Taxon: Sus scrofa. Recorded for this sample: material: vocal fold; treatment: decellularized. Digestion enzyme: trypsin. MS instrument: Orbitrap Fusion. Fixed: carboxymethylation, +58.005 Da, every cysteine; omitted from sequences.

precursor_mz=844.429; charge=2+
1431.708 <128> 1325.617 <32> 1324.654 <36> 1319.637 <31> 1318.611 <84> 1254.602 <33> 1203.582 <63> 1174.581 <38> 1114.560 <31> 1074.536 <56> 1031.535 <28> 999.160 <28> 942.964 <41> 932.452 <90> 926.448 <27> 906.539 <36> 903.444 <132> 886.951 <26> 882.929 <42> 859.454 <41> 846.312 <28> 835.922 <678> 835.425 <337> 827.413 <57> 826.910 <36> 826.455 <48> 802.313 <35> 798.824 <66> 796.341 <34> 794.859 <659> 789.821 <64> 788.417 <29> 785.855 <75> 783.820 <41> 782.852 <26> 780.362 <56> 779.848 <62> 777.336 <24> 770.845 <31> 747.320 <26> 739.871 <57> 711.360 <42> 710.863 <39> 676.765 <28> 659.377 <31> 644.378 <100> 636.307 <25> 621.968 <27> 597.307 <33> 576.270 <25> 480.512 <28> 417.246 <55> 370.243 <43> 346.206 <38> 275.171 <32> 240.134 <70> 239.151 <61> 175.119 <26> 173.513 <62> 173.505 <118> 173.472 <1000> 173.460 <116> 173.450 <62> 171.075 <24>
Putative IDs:
1. QKLDESQAELEAAQK	very high
PTMs: none | Elemental formula: C70H118N20O28 | Bonds covered: 10 of 14 | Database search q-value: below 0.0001 | Stretches of unproven order: Q1-K2, S6-Q7, L10-E11, Q14-K15
Peak labels: 239.151 [b2-H2O] | 240.134 [b2-NH3] | 275.171 [y2] | 346.206 [y3] | 370.243 [b3] | 417.246 [y4] | 636.307 [b11^2] | 659.377 [y6] | 788.417 [y7] | 835.425 [precursor-H2O^2] | 835.922 [precursor-NH3^2] | 859.454 [y8] | 1074.536 [y10] | 1203.582 [y11] | 1254.602 [b11-NH3] | 1318.611 [y12] | 1324.654 [b12-H2O] | 1325.617 [b12-NH3] | 1431.708 [y13]